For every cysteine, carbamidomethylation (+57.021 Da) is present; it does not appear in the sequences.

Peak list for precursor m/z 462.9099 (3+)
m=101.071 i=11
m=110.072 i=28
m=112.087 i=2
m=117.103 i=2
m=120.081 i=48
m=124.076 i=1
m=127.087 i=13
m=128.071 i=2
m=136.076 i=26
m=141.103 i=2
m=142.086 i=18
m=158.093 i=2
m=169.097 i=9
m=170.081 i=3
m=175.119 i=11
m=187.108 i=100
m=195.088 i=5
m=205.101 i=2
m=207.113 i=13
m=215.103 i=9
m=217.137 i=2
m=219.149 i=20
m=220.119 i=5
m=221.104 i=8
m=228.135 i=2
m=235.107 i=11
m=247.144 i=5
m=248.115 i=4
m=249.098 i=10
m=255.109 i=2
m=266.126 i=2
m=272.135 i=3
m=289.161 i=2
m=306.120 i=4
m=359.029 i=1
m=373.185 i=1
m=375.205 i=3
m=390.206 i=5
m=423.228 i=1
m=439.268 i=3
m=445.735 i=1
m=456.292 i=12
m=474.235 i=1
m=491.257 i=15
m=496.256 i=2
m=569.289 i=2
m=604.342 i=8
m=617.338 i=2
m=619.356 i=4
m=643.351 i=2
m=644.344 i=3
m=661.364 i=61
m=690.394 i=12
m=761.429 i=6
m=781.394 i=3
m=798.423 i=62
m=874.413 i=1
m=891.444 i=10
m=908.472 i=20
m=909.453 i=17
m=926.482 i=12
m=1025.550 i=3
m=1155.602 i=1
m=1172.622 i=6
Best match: DVFVQHGLTTNR [high, 99%]
Modified residues: none; Explained intensity: 71%; Bonds covered: 10 of 11; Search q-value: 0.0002
Explained peaks: 187.108 [a2], 798.423 [y7], 661.364 [y6], 120.081 [imm. F], 110.072 [imm. H], 219.149 [internal VF-CO], 908.472 [y8-H2O], 909.453 [y8-NH3], 491.257 [y4], 926.482 [y8], 101.071 [imm. Q], 175.119 [y1], 215.103 [b2], 604.342 [y5], 1172.622 [y10], 247.144 [internal VF], 390.206 [y3], 195.088 [internal HG], 1025.550 [y9], 272.135 [y2-NH3], 781.394 [y7-NH3], 375.205 [internal FVQ], 158.093 [y1-NH3], 289.161 [y2], 112.087 [imm. R-NH3], 266.126 [internal QH], 643.351 [y6-H2O], 228.135 [internal VQ], 373.185 [y3-NH3], 1155.602 [y10-NH3], 474.235 [y4-NH3]
Likely interfering peptide: YAAYPALR (2+, m/z 462.75): 235.107 [b2], 456.292 [y4], 619.356 [y5], 690.394 [y6], 761.429 [y7]

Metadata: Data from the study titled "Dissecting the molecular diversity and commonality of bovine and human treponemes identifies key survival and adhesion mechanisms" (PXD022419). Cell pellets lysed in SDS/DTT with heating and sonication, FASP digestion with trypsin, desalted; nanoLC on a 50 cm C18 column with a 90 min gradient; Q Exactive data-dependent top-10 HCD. Experimental condition: organism: Treponema pedis; material: cell pellet. Cleavage enzyme: trypsin. The peptides were measured on Q Exactive.